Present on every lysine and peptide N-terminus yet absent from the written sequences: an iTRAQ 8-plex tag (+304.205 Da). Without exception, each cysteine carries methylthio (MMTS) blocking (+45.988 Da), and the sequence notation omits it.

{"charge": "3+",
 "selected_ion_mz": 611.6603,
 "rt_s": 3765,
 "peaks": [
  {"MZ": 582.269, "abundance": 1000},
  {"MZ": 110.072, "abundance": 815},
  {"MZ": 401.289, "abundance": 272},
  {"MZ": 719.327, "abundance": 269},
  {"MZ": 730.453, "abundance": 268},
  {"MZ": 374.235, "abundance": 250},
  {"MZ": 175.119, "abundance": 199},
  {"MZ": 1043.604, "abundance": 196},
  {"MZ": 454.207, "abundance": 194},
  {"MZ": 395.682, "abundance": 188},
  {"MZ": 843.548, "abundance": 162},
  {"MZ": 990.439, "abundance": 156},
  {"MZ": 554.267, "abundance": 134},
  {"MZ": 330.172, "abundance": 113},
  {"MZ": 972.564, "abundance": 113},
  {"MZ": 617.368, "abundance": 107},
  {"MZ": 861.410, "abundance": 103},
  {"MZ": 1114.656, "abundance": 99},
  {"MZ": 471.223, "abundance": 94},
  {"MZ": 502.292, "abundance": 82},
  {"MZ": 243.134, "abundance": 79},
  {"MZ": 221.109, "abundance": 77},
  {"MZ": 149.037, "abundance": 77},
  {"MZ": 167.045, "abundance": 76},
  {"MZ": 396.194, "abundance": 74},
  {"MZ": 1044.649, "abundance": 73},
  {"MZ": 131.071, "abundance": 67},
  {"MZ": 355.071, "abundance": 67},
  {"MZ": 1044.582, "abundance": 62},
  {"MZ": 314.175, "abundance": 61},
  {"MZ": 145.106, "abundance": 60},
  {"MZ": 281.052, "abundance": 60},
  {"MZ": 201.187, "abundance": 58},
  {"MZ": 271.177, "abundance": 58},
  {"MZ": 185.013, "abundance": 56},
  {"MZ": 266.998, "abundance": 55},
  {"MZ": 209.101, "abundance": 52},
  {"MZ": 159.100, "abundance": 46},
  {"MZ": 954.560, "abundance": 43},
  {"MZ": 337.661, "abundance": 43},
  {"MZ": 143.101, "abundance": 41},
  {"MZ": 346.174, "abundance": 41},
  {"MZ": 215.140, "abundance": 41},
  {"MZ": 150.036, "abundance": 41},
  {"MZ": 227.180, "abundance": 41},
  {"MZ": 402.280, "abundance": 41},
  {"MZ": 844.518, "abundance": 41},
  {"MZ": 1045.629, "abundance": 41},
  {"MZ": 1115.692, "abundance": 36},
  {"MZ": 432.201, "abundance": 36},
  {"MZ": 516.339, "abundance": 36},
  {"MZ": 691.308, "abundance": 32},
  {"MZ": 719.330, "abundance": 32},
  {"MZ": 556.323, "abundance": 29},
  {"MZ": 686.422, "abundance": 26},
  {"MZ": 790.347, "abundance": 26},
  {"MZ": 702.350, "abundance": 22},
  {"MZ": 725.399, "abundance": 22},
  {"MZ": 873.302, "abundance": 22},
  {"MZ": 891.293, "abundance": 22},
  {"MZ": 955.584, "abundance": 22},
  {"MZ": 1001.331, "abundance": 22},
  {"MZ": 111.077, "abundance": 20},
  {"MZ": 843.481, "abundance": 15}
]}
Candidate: CQHAAEIITDLLR
ID confidence: secure
Elemental formula: C71[13C]7H133N22[15N]O23S2; Bond coverage: 10 of 12; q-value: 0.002; Protein match: Far upstream element-binding protein 1 (FUBP1, Q96AE4); Protein's organism: Homo sapiens; Measured neutral mass: 1831.959 Da
What each peak is: 175.119 -> y1; 401.289 -> y3; 617.368 -> y5; 730.453 -> y6; 972.564 -> y8; 1043.604 -> y9; 1114.656 -> y10; 454.207 -> b1; 582.269 -> b2; 719.327 -> b3; 395.682 -> b4^2+; 861.410 -> b5; 990.439 -> b6; 271.177 -> y2-NH3; 954.560 -> y8-H2O; 554.267 -> a2; 209.101 -> HA internal; 215.140 -> IT internal; 243.134 -> EI internal; 110.072 -> immonium H; 111.077 -> immonium H iso1

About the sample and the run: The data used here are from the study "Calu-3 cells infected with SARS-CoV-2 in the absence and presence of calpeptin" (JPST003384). The sample was prepared from Homo sapiens. The sample: strain: Calu-3; material: cells. Cleavage enzyme: trypsin. The instrument used was TripleTOF 5600.